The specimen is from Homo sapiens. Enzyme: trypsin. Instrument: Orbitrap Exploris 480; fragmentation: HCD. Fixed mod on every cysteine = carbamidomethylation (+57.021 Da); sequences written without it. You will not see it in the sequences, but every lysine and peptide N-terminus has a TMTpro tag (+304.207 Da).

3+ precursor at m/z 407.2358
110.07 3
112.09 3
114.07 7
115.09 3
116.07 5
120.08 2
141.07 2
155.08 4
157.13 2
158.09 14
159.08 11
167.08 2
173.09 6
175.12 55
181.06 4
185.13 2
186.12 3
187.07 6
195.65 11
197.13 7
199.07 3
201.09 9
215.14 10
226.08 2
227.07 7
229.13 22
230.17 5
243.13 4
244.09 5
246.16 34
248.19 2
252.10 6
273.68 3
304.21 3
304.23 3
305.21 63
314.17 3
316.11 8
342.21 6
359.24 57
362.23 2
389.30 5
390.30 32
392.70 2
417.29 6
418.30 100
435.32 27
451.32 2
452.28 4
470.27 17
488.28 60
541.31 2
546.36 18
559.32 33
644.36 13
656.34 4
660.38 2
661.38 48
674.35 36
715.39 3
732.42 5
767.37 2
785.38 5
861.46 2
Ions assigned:
175.12 y1 +R
246.16 y2 +A
359.24 y3 +I
488.28 y4 +E
559.32 y5 +A
674.35 y6 +D
418.30 b1 +L
546.36 b2 +Q
661.38 b3 +D
732.42 b4 +A
861.46 b5 +E
158.09 y1-17
229.13 y2-17
342.21 y3-17
470.27 y4-18
541.31 y5-18
656.34 y6-18
785.38 y7-17
392.70 y7-18^2
644.36 b3-17
715.39 b4-17
390.30 a1
157.13 internal IA-28
159.08 internal DA-28
173.09 internal AE-28
185.13 internal IA
187.07 internal DA
201.09 internal AE
215.14 internal EI-28
243.13 internal EI
244.09 internal QD
314.17 internal AEI
316.11 internal DAE
112.09 R-17 immonium
305.21 cleaved tag
Rank 1: LQDAEIAR
Chance of being right: 99%
Mass error: -3.0 ppm; Matched intensity: 84%; Cleavages seen: 7 of 7; Source protein: Protein S100-A6 (S100A6, P06703); Observed mass: 1218.686 Da